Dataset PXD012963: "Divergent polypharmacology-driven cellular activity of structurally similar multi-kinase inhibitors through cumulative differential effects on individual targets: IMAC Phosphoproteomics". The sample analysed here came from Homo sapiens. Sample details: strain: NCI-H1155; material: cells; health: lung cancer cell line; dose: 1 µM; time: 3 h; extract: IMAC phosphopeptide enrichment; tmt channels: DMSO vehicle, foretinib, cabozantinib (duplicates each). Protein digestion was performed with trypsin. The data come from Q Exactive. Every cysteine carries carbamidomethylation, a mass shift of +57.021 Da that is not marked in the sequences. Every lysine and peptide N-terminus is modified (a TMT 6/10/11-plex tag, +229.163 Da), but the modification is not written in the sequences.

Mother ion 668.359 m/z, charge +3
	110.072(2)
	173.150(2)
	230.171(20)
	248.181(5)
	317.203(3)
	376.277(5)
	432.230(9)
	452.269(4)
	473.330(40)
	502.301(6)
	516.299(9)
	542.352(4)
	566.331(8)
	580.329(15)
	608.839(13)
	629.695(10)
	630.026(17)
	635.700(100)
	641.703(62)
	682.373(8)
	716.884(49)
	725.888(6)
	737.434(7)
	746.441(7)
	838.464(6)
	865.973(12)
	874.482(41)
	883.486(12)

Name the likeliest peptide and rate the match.
SDKNQQGFS[Phospho]PK
Match probability: 99%

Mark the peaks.
* 376.277 = y1
* 473.330 = y2
* 317.203 = b1
* 432.230 = b2
* 452.269 = b4²⁺
* 516.299 = b5²⁺
* 580.329 = b6²⁺
* 608.839 = b7²⁺
* 682.373 = b8²⁺
* 542.352 = y3-H3PO4
* 746.441 = y5-H3PO4
* 737.434 = y9-H3PO4²⁺
* 716.884 = b9-H3PO4²⁺
* 635.700 = precursor-H3PO4³⁺
* 230.171 = cleaved tag

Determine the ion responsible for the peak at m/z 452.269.
The peak at m/z 452.269 is the ion b4²⁺, which here means the first 4 residues (SDKN), charge 2+.

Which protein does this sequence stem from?
Kinesin-like protein KIF15 (KIF15, Q9NS87), residues 560 to 570.

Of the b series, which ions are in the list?
b1, b2, b4, b5, b6, b7 and b8.